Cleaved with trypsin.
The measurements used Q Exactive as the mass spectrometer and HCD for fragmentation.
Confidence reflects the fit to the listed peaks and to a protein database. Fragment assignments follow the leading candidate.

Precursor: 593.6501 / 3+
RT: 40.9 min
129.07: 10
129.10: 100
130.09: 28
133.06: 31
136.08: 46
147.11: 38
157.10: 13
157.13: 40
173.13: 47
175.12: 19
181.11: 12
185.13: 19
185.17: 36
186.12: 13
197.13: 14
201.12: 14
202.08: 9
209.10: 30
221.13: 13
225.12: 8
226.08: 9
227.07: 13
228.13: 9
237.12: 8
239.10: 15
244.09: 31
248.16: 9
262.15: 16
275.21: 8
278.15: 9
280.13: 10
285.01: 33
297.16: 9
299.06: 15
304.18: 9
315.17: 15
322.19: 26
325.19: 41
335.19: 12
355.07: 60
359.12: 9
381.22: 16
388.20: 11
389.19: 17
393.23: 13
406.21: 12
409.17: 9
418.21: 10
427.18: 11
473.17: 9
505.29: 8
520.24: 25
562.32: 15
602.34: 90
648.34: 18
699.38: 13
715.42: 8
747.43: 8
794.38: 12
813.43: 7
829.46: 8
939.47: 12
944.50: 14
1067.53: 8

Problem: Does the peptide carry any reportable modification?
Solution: None.

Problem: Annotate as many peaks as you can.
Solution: y1+ at 147.11; y2+ at 248.16; y3+ at 335.19; y6+ at 562.32; y7+ at 699.38; y8+ at 813.43; b2+ at 185.13; b3+ at 322.19; b4+ at 393.23; y1-H2O+ at 129.10; y1-NH3+ at 130.09; b3-H2O+ at 304.18; a2+ at 157.13

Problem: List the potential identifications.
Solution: IAHALQNAFNHGGISTK - 0.99

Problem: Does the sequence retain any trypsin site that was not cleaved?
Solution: Missed sites: 0.

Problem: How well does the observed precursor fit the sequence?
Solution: From the calculated m/z, 593.6481, an error of +3.4 ppm follows.

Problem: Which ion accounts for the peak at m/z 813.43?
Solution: Peak at m/z 813.43, assigned y8+: the last 8 residues (NHGGISTK), charge 1+.

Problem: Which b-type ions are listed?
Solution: b2, b3 and b4.